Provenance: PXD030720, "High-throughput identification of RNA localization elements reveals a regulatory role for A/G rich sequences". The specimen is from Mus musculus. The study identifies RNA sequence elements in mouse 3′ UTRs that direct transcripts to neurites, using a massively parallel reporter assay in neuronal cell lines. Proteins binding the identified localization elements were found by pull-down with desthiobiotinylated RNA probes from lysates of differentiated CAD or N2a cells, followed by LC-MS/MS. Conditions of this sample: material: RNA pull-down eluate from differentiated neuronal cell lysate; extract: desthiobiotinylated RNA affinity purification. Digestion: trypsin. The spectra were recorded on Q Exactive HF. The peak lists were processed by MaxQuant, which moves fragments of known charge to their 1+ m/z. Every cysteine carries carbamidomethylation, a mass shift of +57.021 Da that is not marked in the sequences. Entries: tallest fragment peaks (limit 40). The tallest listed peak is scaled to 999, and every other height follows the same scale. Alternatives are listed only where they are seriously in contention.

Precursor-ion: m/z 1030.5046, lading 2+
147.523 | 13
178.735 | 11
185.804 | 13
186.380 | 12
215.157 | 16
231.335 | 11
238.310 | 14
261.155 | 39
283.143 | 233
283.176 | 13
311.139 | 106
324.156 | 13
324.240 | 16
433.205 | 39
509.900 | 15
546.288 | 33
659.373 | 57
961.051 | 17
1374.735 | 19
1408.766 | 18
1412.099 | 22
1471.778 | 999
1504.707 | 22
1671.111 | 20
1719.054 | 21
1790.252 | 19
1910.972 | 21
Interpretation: FYYDPPEFQTIIIGDNK
Estimated probability: 0.90
Could also be: none in contention
Calculated mass: 2058.9939 Da
Precursor error: +0.4 ppm
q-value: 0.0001
Protein match: Histone PARylation factor 1 (Hpf1, Q8CFE2)
Position in protein: 108-124
Fragment ions: y2 at 261.155; a2 at 283.143; b2 at 311.139; int(PPE) at 324.156; y4 at 433.205; y5 at 546.288; y6 at 659.373; y12 at 1374.735; y13 at 1471.778